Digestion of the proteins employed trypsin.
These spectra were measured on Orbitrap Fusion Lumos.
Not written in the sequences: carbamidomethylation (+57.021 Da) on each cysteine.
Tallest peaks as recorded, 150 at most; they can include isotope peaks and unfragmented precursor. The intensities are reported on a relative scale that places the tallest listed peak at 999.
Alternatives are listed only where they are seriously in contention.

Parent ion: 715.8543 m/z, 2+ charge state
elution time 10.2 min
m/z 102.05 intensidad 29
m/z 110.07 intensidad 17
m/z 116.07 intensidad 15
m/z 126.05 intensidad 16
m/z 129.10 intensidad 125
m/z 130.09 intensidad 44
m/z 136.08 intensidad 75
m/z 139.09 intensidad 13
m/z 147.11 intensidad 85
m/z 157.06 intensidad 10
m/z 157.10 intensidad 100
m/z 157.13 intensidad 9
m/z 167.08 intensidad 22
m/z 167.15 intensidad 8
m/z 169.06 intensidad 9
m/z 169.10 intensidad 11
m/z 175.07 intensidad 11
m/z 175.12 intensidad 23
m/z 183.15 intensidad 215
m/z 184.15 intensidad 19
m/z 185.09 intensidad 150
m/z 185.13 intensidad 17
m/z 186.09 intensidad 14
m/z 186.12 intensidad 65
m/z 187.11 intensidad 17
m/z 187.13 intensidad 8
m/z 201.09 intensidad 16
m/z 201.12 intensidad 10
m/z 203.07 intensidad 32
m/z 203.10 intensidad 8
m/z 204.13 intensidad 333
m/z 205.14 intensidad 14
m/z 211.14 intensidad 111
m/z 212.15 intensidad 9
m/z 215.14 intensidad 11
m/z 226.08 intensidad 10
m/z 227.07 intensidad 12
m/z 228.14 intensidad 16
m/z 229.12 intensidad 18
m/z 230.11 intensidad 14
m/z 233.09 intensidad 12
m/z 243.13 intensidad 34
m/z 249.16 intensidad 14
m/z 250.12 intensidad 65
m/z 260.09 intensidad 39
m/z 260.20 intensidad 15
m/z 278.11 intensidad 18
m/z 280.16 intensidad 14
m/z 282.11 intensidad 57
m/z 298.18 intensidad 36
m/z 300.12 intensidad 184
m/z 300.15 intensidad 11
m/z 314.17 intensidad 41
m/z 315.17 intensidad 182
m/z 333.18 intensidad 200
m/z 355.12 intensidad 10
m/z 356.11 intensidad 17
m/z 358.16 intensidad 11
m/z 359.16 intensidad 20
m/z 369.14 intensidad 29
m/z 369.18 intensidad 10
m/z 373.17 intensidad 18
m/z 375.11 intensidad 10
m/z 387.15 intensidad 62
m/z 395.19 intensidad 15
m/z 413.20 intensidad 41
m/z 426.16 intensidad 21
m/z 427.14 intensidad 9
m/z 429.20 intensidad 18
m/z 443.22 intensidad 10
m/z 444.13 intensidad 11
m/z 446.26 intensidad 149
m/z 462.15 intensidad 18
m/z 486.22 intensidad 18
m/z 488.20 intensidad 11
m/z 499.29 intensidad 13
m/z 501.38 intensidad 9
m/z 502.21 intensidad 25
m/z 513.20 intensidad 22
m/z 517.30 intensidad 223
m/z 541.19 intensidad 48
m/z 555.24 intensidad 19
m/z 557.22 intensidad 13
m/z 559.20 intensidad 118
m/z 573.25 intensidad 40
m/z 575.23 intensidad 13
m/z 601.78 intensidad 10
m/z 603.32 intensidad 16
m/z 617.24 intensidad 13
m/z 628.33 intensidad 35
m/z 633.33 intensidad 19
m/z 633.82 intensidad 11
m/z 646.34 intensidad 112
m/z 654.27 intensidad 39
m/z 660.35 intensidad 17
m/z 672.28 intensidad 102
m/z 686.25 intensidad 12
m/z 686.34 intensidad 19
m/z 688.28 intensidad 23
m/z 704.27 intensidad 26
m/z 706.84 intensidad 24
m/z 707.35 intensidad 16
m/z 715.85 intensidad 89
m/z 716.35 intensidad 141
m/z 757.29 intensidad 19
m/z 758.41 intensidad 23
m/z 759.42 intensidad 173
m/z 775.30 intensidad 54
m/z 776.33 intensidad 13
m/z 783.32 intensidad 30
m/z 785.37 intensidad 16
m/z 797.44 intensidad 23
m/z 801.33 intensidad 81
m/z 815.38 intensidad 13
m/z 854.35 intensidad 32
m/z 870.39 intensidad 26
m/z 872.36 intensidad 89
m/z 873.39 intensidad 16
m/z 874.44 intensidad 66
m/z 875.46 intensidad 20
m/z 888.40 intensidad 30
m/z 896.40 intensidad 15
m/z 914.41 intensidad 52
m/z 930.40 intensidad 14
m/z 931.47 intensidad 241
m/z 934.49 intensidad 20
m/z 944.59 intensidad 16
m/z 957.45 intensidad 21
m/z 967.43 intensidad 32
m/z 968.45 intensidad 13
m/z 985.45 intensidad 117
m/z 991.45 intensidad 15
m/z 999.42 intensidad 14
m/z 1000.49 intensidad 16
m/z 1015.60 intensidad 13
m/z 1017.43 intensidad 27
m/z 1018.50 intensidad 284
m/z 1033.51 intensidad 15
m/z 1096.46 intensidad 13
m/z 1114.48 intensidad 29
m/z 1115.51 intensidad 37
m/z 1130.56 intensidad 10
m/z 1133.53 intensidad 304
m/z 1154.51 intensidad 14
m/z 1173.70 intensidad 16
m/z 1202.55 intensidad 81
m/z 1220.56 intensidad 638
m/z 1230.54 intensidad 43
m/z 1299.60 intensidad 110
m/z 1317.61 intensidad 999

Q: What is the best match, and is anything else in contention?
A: LPSDSGDLEALEGK
Assignment confidence: secure, 99%

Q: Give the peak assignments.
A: 102.05: immonium E, 129.10: y1-H2O, 130.09: y1-NH3, 147.11: y1, 157.10: int(PS-CO), 157.13: int(AL-CO), 167.08: int(PS-H2O), 175.07: int(SD-CO), 183.15: a2, 184.15: a2 iso1, 185.09: int(PS), 185.13: int(AL), 186.09: int(PS) iso1, 186.12: y2-H2O, 187.11: y2-NH3, 187.13: y2-H2O iso1, 201.09: int(EA), 201.12: int(DL-CO), 203.07: int(SD), 204.13: y2, 205.14: y2 iso1, 211.14: b2, 212.15: b2 iso1, 215.14: int(LE-CO), 229.12: int(DL), 243.13: int(LE), 260.09: int(DSG), 280.16: b3-H2O, 282.11: int(PSD-H2O), 298.18: b3, 300.12: int(PSD), 300.15: int(LEG), 314.17: int(LEA), 315.17: y3-H2O, 333.18: y3, 358.16: int(DLE), 373.17: int(SGDL), 375.11: int(DSGD), 387.15: int(PSDS), 395.19: b4-H2O, 413.20: b4, 429.20: int(DLEA), 443.22: int(EALE), 446.26: y4, 499.29: y5-H2O, 517.30: y5, 559.20: int(PSDSGD), 601.78: y12-H2O^2, 628.33: y6-H2O, 646.34: y6, 654.27: b7-H2O, 672.28: b7, 715.85: prec^2, 716.35: prec^2 iso1, 759.42: y7, 785.37: b8, 896.40: b9-H2O, 914.41: b9, 931.47: y9, 957.45: a10, 967.43: b10-H2O, 985.45: b10, 1000.49: y10-H2O, 1018.50: y10, 1133.53: y11, 1202.55: y12-H2O, 1220.56: y12, 1299.60: y13-H2O, 1317.61: y13

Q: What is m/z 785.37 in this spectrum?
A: Ion: b8. m/z: 785.37. Corresponds to the first 8 residues (LPSDSGDL), charge 1+.